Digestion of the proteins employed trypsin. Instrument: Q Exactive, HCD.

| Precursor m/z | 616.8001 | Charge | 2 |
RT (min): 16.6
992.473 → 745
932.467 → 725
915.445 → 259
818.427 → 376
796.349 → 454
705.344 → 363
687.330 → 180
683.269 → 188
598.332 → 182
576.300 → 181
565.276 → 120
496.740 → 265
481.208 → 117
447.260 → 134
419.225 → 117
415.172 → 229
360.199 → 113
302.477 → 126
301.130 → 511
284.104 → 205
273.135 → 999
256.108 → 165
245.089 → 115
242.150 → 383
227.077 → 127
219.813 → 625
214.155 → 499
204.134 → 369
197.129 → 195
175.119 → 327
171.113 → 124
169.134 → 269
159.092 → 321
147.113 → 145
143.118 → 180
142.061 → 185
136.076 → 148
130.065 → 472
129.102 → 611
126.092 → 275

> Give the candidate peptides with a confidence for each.
1) NWNIEEKDGK (very high)

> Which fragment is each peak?
y1-H2O 129.10
y1 147.11
imm W 159.09
y2 204.13
a2 273.14
b2-NH3 284.10
b2 301.13
b3 415.17
y4 447.26
y5 576.30
y6-H2O 687.33
y6 705.34
y7 818.43
y8-NH3 915.45
y8 932.47